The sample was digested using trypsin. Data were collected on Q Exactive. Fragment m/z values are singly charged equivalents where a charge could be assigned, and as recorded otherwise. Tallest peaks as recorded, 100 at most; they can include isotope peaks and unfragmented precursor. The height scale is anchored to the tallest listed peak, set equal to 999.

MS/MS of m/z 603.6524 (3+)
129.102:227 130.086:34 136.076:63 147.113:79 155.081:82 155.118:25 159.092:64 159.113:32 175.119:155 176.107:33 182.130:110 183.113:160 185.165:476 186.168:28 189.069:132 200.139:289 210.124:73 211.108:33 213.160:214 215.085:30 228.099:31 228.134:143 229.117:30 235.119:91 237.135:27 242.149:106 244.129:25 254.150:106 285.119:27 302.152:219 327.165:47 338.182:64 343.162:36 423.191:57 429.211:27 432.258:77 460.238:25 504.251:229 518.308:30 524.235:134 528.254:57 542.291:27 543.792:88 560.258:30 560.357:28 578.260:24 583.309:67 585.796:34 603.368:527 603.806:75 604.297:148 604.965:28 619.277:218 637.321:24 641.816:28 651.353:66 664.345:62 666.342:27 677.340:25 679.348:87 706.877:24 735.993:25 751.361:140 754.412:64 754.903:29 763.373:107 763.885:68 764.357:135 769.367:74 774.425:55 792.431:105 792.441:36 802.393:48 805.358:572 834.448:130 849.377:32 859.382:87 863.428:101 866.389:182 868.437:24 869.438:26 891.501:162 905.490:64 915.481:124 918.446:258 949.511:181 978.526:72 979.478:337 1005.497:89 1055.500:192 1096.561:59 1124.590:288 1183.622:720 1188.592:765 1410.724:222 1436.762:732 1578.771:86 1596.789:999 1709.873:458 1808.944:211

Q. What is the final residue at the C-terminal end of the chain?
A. Arginine, i.e. R.

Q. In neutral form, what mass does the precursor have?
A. Subtract 1.00728 from the m/z and multiply the result by 3: 1807.935 Da.

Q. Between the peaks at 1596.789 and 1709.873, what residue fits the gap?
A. The difference is 113.084, which corresponds to leucine or isoleucine (L/I), residue mass 113.084.

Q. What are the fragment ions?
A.
y1 +R	175.119
y5	504.251
y6 +D	619.277
y7 +W	805.358
y8 +I	918.446
y9 +H	1055.500
y9²⁺	528.254
y11²⁺ +NI	641.816
y12 +K	1410.724
y13²⁺ +D	763.373
y14 +A	1596.789
y15 +L	1709.873
b2 +VL	213.160
b8	891.501
y14-H2O	1578.771
a2	185.165
precursor	1808.944
ADKN internal	429.211
immonium W	159.092
a2 isotope	186.168

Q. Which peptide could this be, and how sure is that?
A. VLADKNIHIWDANGSR, 99%